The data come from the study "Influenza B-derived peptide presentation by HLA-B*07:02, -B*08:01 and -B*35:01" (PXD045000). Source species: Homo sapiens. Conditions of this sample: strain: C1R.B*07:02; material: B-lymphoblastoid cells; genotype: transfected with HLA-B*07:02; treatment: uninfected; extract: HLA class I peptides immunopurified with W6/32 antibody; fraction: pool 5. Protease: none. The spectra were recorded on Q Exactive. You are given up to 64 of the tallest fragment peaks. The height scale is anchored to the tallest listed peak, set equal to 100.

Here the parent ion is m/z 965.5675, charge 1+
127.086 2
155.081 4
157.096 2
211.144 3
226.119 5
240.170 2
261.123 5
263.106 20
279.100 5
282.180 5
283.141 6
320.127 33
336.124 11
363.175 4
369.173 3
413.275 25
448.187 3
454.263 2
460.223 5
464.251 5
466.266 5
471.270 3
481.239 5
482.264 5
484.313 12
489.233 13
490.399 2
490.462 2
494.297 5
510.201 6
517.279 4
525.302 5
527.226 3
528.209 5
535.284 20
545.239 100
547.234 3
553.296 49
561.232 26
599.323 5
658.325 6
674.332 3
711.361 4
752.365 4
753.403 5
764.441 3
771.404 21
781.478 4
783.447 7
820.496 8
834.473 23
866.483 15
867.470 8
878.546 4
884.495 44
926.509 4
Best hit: SPPSIAPLAL (almost certain, 99%)
Calculated monoisotopic mass: 964.5593 Da
Error: +0.9 ppm
Matched intensity: 29%
Bond coverage: 6 of 9
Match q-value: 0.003
From protein: Eukaryotic translation initiation factor 2D (EIF2D, P41214)
Protein positions: 184-193
Taxon: Homo sapiens
Order not shown by the fragments: P3-S4, P7-A9
Interpreted peaks:
- a2, 157.096
- int IAP, 282.180
- b4, 369.173
- y4, 413.275
- a5, 454.263
- b5-H2O, 464.251
- int PPSIA, 466.266
- b5, 482.264
- y5, 484.313
- a6, 525.302
- b6-H2O, 535.284
- b6, 553.296
- y8, 781.478
- b9, 834.473
- y9, 878.546